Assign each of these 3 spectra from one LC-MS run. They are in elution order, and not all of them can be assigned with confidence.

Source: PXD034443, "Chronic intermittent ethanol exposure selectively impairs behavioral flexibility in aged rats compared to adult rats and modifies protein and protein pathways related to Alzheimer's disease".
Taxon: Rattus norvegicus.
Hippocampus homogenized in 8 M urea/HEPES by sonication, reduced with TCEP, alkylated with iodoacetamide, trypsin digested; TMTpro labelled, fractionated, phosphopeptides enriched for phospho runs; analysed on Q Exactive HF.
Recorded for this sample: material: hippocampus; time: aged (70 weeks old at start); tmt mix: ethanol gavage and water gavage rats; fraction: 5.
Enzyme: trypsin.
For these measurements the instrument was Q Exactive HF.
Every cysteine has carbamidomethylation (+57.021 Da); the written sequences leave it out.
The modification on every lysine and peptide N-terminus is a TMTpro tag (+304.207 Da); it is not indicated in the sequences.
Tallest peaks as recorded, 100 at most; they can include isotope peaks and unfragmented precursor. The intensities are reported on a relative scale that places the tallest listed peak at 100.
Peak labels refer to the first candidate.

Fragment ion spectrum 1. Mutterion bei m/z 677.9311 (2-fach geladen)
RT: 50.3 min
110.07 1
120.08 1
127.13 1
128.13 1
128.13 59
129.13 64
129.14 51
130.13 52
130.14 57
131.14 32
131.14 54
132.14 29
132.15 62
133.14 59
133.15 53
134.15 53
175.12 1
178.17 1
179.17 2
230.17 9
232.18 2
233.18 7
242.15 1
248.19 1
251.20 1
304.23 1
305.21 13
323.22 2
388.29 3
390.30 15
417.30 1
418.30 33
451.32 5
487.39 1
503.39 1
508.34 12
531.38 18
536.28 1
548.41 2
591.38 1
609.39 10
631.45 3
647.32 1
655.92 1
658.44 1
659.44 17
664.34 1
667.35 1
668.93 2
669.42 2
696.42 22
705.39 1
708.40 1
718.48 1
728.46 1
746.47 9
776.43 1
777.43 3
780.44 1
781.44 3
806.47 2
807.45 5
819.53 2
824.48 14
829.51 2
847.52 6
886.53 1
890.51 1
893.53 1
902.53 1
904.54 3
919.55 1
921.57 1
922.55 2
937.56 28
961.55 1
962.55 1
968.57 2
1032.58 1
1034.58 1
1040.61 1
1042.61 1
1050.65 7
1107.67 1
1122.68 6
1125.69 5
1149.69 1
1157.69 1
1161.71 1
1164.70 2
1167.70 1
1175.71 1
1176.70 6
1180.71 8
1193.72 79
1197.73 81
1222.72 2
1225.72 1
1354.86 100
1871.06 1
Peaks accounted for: 127.13 -> tag reporter, 128.13 -> tag reporter, 128.13 -> tag reporter, 129.13 -> tag reporter, 129.14 -> tag reporter, 130.13 -> tag reporter, 130.14 -> tag reporter, 131.14 -> tag reporter, 131.14 -> tag reporter, 132.14 -> tag reporter, 132.15 -> tag reporter, 133.14 -> tag reporter, 133.15 -> tag reporter, 134.15 -> tag reporter, 242.15 -> int. LGA, 305.21 -> intact tag, 390.30 -> a(1), 418.30 -> b(1), 451.32 -> y(1), 503.39 -> a(2), 531.38 -> b(2), 591.38 -> y(3)-H2O, 609.39 -> y(3), 631.45 -> a(4), 659.44 -> b(4), 668.93 -> p-H2O++, 669.42 -> p-NH3++, 696.42 -> y(4), 718.48 -> a(5), 728.46 -> b(5)-H2O, 746.47 -> b(5), 806.47 -> y(6)-H2O, 807.45 -> y(6)-NH3, 824.48 -> y(6), 886.53 -> b(7)-H2O, 904.54 -> b(7), 919.55 -> y(7)-H2O, 937.56 -> y(7), 1354.86 -> p
Candidate: LLGASGTK [long shot, 35%]
Neutral mass: 1353.848 Da

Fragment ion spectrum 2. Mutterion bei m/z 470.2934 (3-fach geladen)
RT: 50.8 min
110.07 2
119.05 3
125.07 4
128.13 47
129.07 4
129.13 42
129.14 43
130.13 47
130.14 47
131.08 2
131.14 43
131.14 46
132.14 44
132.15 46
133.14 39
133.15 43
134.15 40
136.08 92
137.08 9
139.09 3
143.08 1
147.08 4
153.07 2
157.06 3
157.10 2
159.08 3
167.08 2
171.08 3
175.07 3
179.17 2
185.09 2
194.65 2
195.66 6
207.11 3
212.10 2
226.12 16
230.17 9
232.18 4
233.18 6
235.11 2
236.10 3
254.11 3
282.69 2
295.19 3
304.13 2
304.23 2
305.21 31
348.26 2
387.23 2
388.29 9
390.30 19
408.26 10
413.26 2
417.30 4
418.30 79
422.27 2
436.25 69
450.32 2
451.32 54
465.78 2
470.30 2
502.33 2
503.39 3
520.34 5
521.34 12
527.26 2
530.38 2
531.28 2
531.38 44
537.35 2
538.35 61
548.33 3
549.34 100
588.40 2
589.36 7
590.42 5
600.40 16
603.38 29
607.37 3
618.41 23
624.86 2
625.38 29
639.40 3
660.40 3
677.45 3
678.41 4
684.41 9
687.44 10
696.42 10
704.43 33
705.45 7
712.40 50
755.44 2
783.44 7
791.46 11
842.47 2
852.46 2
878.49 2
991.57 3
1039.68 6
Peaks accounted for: 128.13 -> tag reporter, 129.13 -> tag reporter, 129.14 -> tag reporter, 130.13 -> tag reporter, 130.14 -> tag reporter, 131.14 -> tag reporter, 131.14 -> tag reporter, 132.14 -> tag reporter, 132.15 -> tag reporter, 133.14 -> tag reporter, 133.15 -> tag reporter, 134.15 -> tag reporter, 305.21 -> intact tag, 387.23 -> y(4)-H2O++, 390.30 -> a(1), 418.30 -> b(1), 451.32 -> y(1), 470.30 -> p+++, 503.39 -> a(2), 531.38 -> b(2), 590.42 -> a(3), 600.40 -> b(3)-H2O, 618.41 -> b(3), 791.46 -> y(4), 878.49 -> y(5), 991.57 -> y(6)
Candidate: LISENPK [long shot, 25%]
Neutral mass: 1407.858 Da
Probable co-eluting peptide: MIYASSK, charge 3, m/z 469.94; its peaks: 538.35 -> y(2), 549.34 -> b(2), 625.38 -> y(3), 696.42 -> y(4), 712.40 -> b(3), 783.44 -> b(4)

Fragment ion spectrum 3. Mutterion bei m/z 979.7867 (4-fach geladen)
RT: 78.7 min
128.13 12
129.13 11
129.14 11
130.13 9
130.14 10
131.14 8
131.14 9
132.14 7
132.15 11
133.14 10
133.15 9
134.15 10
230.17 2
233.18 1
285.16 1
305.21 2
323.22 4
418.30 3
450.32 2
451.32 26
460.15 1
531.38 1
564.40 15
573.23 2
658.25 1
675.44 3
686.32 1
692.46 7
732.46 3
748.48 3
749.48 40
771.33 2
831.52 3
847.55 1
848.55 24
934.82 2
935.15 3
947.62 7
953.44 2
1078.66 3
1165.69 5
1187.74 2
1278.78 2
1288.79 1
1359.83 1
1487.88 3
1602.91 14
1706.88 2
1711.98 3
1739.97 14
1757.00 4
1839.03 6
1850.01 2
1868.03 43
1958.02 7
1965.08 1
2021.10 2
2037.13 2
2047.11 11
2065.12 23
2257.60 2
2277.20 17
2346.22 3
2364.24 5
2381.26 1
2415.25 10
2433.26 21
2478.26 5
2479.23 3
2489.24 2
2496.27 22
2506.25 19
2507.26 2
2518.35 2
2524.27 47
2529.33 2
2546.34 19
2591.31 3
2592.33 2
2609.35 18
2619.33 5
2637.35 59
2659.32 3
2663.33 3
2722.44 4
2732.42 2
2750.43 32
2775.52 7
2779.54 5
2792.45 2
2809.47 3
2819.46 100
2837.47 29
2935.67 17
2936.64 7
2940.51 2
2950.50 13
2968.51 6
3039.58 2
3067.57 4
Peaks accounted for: nothing assigned
Candidate: no reliable match
Neutral mass: 3915.118 Da